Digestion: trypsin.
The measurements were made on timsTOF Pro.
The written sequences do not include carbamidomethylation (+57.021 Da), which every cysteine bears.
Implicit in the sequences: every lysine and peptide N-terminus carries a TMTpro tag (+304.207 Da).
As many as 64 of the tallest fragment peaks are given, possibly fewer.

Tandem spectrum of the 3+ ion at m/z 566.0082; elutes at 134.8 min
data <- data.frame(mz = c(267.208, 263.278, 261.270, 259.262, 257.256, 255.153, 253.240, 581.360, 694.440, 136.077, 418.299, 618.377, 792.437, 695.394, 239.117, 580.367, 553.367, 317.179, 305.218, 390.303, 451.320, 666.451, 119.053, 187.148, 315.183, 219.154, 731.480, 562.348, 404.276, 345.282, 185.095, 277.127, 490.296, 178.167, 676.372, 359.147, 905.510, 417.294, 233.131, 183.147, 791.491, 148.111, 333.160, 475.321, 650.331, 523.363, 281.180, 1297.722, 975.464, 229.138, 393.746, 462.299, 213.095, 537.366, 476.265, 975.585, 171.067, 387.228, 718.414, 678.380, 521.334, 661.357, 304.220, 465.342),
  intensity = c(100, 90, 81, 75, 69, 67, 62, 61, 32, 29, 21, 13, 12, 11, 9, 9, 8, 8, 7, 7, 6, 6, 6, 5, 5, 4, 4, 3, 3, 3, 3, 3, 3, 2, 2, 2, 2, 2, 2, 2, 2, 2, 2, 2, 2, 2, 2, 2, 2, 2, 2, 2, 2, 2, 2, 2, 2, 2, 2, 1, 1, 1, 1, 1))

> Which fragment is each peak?
y1+ +K: 451.320
y2+ +E: 580.367
y3+ +D: 695.394
y4+ +P: 792.437
y5+ +L: 905.510
b1+ +I: 418.299
b2+ +Y: 581.360
b3+ +I: 694.440
b4+ +P: 791.491
y2-H2O+: 562.348
a1+: 390.303
a2+: 553.367
a3+: 666.451
imm(Y): 136.077

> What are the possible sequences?
IYIPLPDEK
Est. probability: 99%
Other possibilities: none found

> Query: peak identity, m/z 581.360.
The signal at m/z 581.360 is annotated b2+: the first 2 residues (IY), charge 1+.

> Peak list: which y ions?
y1, y2, y3, y4 and y5.

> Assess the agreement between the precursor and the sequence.
Expected m/z 566.0107; deviation -4.5 ppm.